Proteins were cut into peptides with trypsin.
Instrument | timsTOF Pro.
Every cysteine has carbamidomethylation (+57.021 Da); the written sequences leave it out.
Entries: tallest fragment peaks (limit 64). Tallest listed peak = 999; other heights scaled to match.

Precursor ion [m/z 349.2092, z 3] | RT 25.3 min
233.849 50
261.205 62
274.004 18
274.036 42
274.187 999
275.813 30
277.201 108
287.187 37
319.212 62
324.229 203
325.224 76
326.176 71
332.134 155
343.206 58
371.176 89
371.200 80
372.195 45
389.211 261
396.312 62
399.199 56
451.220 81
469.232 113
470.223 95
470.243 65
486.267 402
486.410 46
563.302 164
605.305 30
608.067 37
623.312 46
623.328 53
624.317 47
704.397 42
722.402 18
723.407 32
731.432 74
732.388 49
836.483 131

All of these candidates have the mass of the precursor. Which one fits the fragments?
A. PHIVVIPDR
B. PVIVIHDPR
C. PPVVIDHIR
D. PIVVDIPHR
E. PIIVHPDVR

E
Number of matched b and y ions: 0 for A, 0 for B, 0 for C, 0 for D and 6 for E.

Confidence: secure
Assignments:
274.187  y_2 +VR
389.211  y_3 +D
486.267  y_4 +P
623.328  y_5 +H
722.402  y_6 +V
324.229  b_3 +PII
371.200  y_3-18
469.232  y_4-17
605.305  y_5-18
704.397  y_6-18
343.206  precursor-18^3